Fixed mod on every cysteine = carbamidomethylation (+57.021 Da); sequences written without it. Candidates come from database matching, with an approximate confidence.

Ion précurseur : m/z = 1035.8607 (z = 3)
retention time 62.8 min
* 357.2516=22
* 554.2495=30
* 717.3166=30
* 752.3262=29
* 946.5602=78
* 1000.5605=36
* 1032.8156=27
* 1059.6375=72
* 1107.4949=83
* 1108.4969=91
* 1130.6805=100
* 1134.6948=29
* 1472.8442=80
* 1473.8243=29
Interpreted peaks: y10 at 1130.6805; b9 M+1 at 1108.4969; b9 at 1107.4949; y13 at 1472.8442; y8 at 946.5602; y9 at 1059.6375; b6 at 717.3166; b9++ at 554.2495; b13-NH3++ at 752.3262; y3 at 357.2516
Best hit: NHQEHAIYNPDNSLNDIAILFLESPLK
Estimated confidence: highly likely
Competing matches: none
Modified residues: none
Calculated monoisotopic mass: 3104.5567 Da
Error: +1.1 ppm
Bond coverage: 7 of 26
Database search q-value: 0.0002
Protein: Peptidase S1 domain-containing protein (NEZAVI_LOCUS9479, A0A9P0HD76)
Precursor neutral mass: 3104.560 Da

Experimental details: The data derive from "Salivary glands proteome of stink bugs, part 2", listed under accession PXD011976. Source organism: Nezara viridula. Experimental condition: material: salivary glands; sex and stage: mature female; extract: soluble protein extract, trypsin digest. Digestion protease: trypsin. Instrument | Q Exactive Plus.